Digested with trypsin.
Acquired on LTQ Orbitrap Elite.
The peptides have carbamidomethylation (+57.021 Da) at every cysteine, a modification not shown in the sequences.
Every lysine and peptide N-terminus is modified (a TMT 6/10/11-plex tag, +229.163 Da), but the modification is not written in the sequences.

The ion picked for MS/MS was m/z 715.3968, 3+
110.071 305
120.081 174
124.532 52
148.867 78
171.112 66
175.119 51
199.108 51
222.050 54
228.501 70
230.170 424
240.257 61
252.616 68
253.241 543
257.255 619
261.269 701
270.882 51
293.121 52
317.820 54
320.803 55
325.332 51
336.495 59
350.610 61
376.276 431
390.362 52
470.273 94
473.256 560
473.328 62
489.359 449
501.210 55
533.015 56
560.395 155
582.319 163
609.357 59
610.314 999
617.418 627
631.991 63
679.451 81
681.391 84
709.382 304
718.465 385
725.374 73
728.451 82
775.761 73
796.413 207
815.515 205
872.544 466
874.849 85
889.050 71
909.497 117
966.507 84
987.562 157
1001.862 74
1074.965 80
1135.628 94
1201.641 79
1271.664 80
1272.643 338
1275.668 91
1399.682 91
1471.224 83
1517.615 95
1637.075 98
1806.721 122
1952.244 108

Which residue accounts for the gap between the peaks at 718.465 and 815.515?
Gap of 97.050 observed, consistent with residue mass 97.053 for proline (P).

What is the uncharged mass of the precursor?
Take the m/z, subtract 1.00728, multiply what remains by 3, and you get 2143.169 Da.

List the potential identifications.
{"NEHVSLTFDGPTGALK": 0.99}

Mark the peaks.
ion	m/z
imm H	110.07
imm F	120.08
internal-PT-CO	171.11
internal-PT	199.11
intact tag	230.17
y1	376.28
b2	473.26
y2	489.36
y3	560.40
a3	582.32
b3	610.31
y4	617.42
a4	681.39
b4	709.38
y5	718.47
b5	796.41
y6	815.52
y7	872.54
b6	909.50
y8	987.56
b9	1272.64

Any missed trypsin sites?
None.